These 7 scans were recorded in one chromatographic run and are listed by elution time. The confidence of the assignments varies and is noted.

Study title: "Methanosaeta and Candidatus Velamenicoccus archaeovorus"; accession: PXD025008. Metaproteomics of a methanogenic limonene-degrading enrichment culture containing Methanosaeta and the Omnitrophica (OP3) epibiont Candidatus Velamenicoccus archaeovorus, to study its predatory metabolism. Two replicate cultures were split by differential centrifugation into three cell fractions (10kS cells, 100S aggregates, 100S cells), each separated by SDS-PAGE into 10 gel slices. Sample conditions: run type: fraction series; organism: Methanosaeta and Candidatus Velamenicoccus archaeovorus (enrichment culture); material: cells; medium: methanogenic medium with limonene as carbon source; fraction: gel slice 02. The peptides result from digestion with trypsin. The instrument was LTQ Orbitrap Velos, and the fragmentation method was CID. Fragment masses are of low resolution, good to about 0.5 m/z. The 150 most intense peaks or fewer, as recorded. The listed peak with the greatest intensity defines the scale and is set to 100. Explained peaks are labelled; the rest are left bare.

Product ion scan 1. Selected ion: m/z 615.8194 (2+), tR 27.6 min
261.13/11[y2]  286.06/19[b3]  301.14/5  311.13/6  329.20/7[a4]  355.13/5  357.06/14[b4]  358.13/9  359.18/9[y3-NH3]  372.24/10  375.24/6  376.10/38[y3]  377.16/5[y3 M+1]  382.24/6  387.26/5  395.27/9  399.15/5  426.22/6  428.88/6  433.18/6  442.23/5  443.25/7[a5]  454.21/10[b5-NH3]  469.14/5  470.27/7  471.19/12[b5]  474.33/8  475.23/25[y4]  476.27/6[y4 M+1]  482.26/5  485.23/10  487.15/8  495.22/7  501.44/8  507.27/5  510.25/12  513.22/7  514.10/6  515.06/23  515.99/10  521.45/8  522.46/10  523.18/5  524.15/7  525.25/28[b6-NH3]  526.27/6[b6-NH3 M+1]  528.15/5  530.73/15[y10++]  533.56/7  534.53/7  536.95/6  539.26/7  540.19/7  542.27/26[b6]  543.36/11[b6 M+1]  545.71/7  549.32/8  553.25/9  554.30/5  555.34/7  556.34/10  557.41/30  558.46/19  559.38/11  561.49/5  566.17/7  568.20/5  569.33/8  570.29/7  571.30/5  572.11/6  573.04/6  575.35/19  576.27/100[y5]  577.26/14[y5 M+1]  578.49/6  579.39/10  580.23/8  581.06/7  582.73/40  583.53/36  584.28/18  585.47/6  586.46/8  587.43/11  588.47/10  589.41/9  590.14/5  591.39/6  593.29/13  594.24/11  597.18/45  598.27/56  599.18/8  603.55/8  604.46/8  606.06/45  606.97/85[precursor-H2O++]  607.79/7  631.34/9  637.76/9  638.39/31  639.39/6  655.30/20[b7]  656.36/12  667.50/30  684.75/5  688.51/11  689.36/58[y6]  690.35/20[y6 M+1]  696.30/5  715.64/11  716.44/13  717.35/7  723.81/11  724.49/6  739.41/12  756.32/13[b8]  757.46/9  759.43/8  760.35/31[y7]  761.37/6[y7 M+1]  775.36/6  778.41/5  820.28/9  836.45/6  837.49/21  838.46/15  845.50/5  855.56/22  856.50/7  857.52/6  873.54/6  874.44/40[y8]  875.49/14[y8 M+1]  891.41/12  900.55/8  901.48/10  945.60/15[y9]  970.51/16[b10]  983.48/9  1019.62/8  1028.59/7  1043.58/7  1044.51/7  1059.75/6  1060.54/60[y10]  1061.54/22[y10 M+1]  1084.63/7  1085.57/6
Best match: AVDANAITVN[+0.9840]NK, probability 0.90; alternatively AVDANAITVNN[+0.9840]K, probability 0.05
The doubt is over which residue is modified.
Calculated monoisotopic mass: 1229.6252 Da
Bond coverage: 9 of 11

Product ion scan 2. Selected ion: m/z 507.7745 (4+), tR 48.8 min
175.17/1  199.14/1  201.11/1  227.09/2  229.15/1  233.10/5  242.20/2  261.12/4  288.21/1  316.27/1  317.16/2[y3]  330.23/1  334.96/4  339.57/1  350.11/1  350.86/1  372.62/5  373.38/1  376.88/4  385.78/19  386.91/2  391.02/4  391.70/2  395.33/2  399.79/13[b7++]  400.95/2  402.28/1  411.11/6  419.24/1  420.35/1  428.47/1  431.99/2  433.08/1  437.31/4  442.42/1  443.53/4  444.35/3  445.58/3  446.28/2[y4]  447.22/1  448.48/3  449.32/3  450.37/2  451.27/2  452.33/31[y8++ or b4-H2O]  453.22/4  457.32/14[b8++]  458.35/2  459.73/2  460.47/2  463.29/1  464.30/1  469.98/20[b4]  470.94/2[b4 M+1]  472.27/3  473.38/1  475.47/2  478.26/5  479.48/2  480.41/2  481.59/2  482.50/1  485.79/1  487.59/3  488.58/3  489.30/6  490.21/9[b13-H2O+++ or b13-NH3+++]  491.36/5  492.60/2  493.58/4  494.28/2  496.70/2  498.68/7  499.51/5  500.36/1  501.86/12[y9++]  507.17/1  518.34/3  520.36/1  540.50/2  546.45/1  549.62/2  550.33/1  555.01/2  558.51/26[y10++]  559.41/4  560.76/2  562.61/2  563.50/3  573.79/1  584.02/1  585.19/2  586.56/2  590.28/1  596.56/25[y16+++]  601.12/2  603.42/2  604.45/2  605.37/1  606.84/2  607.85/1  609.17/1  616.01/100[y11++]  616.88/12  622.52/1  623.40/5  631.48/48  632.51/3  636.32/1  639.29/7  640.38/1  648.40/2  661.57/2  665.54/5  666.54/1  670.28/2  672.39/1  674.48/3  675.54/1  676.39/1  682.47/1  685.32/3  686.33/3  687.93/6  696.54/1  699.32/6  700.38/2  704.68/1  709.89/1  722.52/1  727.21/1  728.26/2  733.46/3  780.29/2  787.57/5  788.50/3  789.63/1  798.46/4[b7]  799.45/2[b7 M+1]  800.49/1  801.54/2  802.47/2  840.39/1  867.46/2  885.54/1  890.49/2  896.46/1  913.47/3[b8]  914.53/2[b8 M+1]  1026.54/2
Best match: IKLN[+0.9840]DNVDIVGM[+15.9949]RPEIGK, probability 0.70; alternatively IKLNDN[+0.9840]VDIVGM[+15.9949]RPEIGK, probability 0.20
The doubt is over which residue is modified.

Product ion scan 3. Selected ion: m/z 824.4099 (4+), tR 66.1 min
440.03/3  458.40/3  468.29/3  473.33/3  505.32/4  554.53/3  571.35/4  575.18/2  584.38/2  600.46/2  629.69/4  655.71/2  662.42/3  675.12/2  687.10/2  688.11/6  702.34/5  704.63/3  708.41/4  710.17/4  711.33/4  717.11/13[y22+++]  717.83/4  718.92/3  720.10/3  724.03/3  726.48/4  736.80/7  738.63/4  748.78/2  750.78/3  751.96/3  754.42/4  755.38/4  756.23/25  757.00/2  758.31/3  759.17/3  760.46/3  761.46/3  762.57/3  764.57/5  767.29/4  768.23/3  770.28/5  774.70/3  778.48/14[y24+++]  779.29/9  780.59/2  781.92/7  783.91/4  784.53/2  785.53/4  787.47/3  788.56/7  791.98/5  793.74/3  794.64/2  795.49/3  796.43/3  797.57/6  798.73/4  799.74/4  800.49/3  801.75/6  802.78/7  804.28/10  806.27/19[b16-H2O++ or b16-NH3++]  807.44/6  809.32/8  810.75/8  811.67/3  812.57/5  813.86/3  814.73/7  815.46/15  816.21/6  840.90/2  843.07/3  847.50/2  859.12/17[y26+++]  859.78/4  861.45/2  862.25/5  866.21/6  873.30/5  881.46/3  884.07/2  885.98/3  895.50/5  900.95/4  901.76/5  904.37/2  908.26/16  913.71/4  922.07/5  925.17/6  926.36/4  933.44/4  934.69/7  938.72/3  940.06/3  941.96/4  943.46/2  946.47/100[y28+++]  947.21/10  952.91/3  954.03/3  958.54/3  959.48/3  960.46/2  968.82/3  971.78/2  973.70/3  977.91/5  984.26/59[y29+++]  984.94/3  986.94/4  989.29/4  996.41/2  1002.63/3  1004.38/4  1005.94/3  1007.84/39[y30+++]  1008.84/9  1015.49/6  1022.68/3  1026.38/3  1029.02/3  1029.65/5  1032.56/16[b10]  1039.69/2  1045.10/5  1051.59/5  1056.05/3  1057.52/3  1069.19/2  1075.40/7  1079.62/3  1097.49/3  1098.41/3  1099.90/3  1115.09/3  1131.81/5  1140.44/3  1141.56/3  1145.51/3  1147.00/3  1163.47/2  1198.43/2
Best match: GSEALDM[+15.9949]LQAISSGHDGALAVLHASSPSDVVSR picked at isotope +1, probability 0.60; alternatively other, probability 0.40

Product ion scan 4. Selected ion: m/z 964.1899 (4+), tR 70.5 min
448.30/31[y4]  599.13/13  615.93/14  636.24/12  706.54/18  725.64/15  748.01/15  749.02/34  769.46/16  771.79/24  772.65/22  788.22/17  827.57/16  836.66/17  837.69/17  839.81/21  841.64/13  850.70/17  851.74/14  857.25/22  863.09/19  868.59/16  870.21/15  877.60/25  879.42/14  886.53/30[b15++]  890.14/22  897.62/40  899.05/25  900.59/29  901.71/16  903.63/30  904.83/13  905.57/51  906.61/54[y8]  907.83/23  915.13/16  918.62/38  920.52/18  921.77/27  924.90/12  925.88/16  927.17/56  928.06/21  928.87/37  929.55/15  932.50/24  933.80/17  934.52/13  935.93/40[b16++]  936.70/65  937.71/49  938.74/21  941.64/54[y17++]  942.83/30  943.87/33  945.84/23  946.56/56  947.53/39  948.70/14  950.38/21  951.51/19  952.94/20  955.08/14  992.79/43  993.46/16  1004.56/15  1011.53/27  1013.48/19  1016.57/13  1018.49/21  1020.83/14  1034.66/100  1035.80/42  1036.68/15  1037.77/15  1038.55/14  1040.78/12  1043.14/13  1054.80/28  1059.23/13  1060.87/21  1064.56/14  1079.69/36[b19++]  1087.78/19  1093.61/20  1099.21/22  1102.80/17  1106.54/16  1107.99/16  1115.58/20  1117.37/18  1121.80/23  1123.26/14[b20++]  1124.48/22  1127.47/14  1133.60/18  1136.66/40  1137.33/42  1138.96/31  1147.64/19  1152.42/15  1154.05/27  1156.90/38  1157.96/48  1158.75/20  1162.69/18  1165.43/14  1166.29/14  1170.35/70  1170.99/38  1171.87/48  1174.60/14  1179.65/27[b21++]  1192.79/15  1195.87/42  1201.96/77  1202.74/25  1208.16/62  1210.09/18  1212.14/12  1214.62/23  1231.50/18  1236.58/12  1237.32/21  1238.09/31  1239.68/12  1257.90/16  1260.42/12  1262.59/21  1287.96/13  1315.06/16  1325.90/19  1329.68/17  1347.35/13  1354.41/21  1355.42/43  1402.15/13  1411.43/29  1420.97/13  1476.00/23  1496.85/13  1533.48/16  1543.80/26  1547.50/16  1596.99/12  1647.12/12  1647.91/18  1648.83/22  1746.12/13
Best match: DVSENTEYDKM[+15.9949]TIQTVTADSITMDIEDN[+0.9840]DITLSK picked at isotope +1, probability 0.45; alternatively DVSENTEYDKM[+15.9949]TIQTVTADSITMDIEDNDITLSK picked at isotope +2, probability 0.20; alternatively DVSEN[+0.9840]TEYDKM[+15.9949]TIQTVTADSITMDIEDNDITLSK picked at isotope +1, probability 0.15; alternatively DVSENTEYDKM[+15.9949]TIQ[+0.9840]TVTADSITMDIEDNDITLSK picked at isotope +1, probability 0.10
Either deamidation, or the instrument picked a heavier isotope.

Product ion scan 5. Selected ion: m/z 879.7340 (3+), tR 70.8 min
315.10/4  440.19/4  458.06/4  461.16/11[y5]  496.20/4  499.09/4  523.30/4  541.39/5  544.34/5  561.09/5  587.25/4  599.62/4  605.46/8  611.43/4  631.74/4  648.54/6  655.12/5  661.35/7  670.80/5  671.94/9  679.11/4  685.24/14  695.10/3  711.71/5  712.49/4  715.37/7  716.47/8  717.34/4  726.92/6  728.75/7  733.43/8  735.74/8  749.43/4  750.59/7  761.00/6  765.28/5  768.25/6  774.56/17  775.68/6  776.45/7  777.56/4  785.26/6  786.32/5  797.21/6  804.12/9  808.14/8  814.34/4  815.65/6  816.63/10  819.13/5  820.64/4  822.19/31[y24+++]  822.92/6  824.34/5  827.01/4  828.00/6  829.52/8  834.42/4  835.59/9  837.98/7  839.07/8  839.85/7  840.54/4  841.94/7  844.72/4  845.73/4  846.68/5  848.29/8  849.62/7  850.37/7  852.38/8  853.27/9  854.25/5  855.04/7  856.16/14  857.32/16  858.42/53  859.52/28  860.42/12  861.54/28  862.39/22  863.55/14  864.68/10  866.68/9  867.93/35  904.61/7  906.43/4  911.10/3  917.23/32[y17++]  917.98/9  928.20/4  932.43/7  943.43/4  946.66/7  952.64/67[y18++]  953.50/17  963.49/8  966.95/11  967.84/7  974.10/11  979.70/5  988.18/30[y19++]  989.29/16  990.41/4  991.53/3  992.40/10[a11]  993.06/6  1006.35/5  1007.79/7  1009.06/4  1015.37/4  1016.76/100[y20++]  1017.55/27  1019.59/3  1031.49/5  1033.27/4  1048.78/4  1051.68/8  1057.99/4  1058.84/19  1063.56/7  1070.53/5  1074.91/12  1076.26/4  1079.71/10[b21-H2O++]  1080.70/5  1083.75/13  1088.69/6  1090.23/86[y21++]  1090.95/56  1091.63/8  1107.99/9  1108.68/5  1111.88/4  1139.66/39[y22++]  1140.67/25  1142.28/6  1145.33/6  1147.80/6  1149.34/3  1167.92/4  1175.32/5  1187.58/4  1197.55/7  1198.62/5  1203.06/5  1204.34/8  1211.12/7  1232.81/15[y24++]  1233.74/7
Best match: ATGEVM[+15.9949]GAADTFEAAFFKAEDAAGSR picked at isotope +1, probability 0.99
Calculated monoisotopic mass: 2635.1860 Da
Bond coverage: 8 of 25

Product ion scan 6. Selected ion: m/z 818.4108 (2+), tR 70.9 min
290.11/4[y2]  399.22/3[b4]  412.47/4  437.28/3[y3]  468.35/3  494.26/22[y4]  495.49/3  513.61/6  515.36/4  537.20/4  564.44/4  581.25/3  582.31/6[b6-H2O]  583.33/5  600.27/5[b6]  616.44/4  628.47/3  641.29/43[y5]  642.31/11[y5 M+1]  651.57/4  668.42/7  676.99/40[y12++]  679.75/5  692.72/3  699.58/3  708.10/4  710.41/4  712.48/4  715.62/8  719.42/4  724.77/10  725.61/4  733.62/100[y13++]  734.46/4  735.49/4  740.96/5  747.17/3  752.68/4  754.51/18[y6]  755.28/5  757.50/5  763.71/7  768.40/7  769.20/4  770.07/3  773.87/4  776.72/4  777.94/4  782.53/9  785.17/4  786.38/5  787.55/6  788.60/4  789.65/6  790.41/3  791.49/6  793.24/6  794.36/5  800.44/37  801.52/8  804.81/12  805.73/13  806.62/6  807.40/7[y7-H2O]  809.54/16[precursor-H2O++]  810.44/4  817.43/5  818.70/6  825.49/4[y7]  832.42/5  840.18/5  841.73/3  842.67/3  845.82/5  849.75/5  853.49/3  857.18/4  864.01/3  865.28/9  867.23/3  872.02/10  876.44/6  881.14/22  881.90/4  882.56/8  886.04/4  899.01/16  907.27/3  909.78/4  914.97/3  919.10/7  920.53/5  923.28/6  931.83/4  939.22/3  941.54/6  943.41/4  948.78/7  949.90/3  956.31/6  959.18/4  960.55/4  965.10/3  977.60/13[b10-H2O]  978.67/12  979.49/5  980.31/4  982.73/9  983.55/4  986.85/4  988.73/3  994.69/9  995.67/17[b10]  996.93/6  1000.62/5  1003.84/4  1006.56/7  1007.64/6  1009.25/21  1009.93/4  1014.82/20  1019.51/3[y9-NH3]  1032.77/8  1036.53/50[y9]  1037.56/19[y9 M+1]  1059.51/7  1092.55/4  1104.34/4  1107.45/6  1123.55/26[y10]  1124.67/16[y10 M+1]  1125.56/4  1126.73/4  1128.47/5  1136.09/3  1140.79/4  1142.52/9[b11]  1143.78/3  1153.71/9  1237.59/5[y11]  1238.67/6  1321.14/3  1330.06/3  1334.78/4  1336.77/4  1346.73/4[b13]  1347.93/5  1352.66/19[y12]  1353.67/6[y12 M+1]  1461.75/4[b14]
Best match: GILN[+0.9840]NSPNAIFGFDR, probability 0.55; alternatively GILNN[+0.9840]SPNAIFGFDR, probability 0.40
The doubt is over which residue is modified.

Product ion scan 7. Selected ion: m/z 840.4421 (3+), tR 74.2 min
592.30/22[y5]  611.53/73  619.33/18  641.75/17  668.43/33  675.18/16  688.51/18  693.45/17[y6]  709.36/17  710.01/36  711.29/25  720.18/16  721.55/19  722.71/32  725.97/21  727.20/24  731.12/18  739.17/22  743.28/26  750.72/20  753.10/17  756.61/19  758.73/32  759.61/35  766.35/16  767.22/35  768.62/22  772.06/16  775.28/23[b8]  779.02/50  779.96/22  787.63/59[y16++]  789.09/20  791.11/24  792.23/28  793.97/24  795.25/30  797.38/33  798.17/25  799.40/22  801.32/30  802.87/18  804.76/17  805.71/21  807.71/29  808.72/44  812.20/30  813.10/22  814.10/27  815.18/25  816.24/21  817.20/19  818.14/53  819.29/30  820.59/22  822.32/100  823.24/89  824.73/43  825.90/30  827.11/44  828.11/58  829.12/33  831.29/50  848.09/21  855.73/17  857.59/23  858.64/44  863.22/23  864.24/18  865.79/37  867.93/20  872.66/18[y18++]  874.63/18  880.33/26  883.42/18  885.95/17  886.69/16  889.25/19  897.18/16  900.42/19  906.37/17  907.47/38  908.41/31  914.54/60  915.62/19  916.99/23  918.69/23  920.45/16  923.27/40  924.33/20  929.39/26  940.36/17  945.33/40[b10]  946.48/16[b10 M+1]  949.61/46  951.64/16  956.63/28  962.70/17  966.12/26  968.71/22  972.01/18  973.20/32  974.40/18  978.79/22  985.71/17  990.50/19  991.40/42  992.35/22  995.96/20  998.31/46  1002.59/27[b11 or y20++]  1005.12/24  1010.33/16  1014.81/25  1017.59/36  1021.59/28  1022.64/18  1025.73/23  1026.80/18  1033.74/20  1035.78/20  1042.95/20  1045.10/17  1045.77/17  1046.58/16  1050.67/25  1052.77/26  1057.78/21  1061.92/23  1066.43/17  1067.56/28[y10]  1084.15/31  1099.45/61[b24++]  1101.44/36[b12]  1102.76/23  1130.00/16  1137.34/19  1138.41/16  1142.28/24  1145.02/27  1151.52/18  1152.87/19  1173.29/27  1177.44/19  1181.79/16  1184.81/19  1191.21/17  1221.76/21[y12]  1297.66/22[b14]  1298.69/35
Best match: GASLGEM[+15.9949]IGIGVPVPGGFAVTAQAFR picked at isotope +1, probability 0.40; alternatively other, probability 0.60